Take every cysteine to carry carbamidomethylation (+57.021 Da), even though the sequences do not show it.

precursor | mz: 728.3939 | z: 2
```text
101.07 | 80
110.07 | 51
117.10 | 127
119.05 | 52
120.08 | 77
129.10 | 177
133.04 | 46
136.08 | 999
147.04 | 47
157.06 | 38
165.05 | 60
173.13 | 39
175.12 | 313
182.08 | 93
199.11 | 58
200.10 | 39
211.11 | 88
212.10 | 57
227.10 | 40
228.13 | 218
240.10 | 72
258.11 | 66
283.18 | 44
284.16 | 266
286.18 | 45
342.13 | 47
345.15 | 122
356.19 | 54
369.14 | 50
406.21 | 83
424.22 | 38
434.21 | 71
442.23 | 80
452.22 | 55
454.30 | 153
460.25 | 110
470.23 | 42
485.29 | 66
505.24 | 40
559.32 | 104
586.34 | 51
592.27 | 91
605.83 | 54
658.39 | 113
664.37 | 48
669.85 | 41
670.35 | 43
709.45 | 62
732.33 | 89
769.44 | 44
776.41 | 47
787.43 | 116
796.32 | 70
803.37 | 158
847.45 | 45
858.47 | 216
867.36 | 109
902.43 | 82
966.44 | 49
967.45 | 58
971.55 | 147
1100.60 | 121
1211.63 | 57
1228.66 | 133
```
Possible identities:
* VQQELAEVVGLDR, probability 99%
PTMs: none
Monoisotopic mass: 1454.7729 Da
Precursor mass error: +0.2 ppm
Bonds covered: 9 of 12
Residues the ladder does not order: V1-Q2, G10-D12
Annotation: y(1) at 175.12, y(4) at 460.25, y(5) at 559.32, y(6) at 658.39, y(7) at 787.43, y(8) at 858.47, y(9) at 971.55, y(10) at 1100.60, y(11) at 1228.66, b(2) at 228.13, b(3) at 356.19, y(11)-NH3 at 1211.63, y(11)-H2O^2 at 605.83, y(12)-H2O^2 at 669.85, y(12)-NH3^2 at 670.35, b(2)-NH3 at 211.11, int. QELA at 442.23, Imm-Q at 101.07

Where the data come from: The origin of the sample is Arabidopsis thaliana. Enzyme used for proteolysis: trypsin. Spectra from Q Exactive HF-X, fragmentation method HCD.